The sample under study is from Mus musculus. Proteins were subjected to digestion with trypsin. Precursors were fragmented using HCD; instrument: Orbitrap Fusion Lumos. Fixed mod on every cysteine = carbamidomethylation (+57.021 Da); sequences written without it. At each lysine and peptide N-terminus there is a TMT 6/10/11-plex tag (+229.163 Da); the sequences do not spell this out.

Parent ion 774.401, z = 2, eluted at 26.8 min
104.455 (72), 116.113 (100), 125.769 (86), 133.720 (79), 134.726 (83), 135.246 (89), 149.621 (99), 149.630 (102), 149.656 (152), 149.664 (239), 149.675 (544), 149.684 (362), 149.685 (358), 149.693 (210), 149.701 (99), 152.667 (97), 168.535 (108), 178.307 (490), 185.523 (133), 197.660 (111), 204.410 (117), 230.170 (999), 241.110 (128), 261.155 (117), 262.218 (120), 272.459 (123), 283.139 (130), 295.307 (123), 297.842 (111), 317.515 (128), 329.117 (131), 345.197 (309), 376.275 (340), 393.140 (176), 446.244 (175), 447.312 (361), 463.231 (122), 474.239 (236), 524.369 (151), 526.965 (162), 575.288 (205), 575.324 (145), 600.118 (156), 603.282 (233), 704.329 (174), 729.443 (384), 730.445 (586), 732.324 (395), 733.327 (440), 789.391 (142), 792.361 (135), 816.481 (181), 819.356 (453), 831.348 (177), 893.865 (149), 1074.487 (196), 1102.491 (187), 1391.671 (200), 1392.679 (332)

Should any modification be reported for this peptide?
The answer is no.

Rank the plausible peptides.
1. DEEESPGQAK, 0.99

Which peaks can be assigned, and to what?
y1 376.275, y2 447.312, y5 729.443, y6 816.481, b1 345.197, b2 474.239, b3 603.282, b4 732.324, b5 819.356, a2 446.244, a3 575.288, a4 704.329, internal-PGQ 283.139, intact tag 230.170

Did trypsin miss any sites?
None.